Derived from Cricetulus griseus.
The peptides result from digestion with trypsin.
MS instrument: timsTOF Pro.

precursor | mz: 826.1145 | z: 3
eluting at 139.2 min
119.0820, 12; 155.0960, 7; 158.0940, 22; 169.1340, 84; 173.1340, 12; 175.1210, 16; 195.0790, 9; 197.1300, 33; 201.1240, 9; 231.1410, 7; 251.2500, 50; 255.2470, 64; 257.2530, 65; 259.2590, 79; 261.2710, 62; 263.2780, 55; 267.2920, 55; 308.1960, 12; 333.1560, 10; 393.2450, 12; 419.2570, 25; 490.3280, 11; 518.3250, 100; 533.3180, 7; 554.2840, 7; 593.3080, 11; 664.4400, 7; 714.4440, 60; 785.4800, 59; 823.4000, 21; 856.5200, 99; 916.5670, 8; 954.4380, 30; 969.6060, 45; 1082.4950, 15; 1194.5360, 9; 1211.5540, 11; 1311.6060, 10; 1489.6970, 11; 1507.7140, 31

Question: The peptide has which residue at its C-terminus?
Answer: R = arginine.

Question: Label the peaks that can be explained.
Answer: 175.1210 (y1+); 593.3080 (y5+); 823.4000 (y7+); 954.4380 (y8+); 1082.4950 (y9+); 1311.6060 (y11+); 1507.7140 (y13+); 419.2570 (b1+); 518.3250 (b2+); 714.4440 (b4+); 785.4800 (b5+); 856.5200 (b6+); 969.6060 (b7+); 158.0940 (y1-NH3+); 1489.6970 (y13-H2O+); 490.3280 (a2+); 169.1340 (int(VP-CO)); 197.1300 (int(VP)); 201.1240 (int(VT))

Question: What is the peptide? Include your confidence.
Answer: [TMTpro]-NVPVAALPVTQQMTEMSISR
Probability correct: 99%

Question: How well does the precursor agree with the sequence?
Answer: Expected m/z 826.1123; deviation +2.7 ppm.